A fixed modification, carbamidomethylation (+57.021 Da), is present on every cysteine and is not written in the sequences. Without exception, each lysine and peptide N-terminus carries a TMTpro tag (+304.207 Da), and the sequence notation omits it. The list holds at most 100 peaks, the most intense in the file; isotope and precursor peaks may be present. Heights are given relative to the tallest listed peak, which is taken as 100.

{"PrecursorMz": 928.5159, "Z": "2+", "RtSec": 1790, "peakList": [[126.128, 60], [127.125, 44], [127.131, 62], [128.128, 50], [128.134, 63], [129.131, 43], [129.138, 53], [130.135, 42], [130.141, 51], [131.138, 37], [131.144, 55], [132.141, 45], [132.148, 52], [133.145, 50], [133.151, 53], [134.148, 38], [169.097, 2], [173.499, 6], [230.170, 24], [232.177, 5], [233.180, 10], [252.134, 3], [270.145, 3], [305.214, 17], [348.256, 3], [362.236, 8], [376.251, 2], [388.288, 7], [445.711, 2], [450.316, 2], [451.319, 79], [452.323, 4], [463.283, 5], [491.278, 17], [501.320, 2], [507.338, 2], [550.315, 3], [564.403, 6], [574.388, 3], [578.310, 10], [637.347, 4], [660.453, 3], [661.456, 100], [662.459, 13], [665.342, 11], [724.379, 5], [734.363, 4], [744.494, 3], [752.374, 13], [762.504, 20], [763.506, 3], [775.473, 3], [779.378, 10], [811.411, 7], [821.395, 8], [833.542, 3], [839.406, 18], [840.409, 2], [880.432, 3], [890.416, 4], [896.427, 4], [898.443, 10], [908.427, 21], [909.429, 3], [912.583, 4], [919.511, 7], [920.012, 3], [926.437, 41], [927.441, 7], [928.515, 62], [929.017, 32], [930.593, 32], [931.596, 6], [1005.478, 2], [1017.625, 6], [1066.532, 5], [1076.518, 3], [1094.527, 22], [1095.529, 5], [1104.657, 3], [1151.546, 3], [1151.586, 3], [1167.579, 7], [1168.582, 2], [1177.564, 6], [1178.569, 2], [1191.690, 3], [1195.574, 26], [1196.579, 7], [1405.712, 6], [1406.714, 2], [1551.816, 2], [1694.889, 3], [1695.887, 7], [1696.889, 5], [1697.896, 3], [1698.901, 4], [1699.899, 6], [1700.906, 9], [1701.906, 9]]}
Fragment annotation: 451.319 is y1 +K, 564.403 is y2 +I, 661.456 is y3 +P, 762.504 is y4 +T, 833.542 is y5 +A, 930.593 is y6 +P, 1017.625 is y7 +S, 1104.657 is y8 +S, 1191.690 is y9 +S, 362.236 is b1 +G, 491.278 is b2 +E, 578.310 is b3 +S, 665.342 is b4 +S, 752.374 is b5 +S, 839.406 is b6 +S, 926.437 is b7 +S, 1094.527 is b9 +PA, 1195.574 is b10 +T, 1405.712 is b12 +PI, 744.494 is y4-H2O, 912.583 is y6-H2O, 734.363 is b5-H2O, 821.395 is b6-H2O, 908.427 is b7-H2O, 1005.478 is b8-H2O, 1076.518 is b9-H2O, 1177.564 is b10-H2O, 463.283 is a2, 550.315 is a3, 637.347 is a4, 724.379 is a5, 811.411 is a6, 898.443 is a7, 1066.532 is a9, 1167.579 is a10, 919.511 is parent-H2O 2+, 928.515 is parent 2+, 169.097 is int(PA), 252.134 is int(PAT-H2O), 270.145 is int(PAT), 305.214 is cleaved tag, 126.128 is reporter ion, 127.125 is reporter ion, 127.131 is reporter ion, 128.128 is reporter ion, 128.134 is reporter ion, 129.131 is reporter ion, 129.138 is reporter ion, 130.135 is reporter ion, 130.141 is reporter ion, 131.138 is reporter ion, 131.144 is reporter ion, 132.141 is reporter ion, 132.148 is reporter ion, 133.145 is reporter ion, 133.151 is reporter ion, 134.148 is reporter ion, 452.323 is y1 isotope, 662.459 is y3 isotope, 763.506 is y4 isotope, 840.409 is b6 isotope, 909.429 is b7-H2O isotope, 920.012 is parent-H2O 2+ isotope, 927.441 is b7 isotope, 929.017 is parent 2+ isotope, 931.596 is y6 isotope, 1095.529 is b9 isotope, 1168.582 is a10 isotope, 1178.569 is b10-H2O isotope, 1196.579 is b10 isotope, 1406.714 is b12 isotope
First choice: GESSSSSPATPIK
Probability correct: 0.99
Runners-up: none
Error: -0.6 ppm | Explained intensity: 91% | Backbone bonds with an ion: 12 of 12 | Observed mass: 1855.017 Da | Order taken from the database: none

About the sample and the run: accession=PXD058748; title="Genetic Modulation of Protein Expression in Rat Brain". This one is from Rattus norvegicus. The sample: material: whole brain. Digested with trypsin. Setup: Orbitrap Fusion, HCD.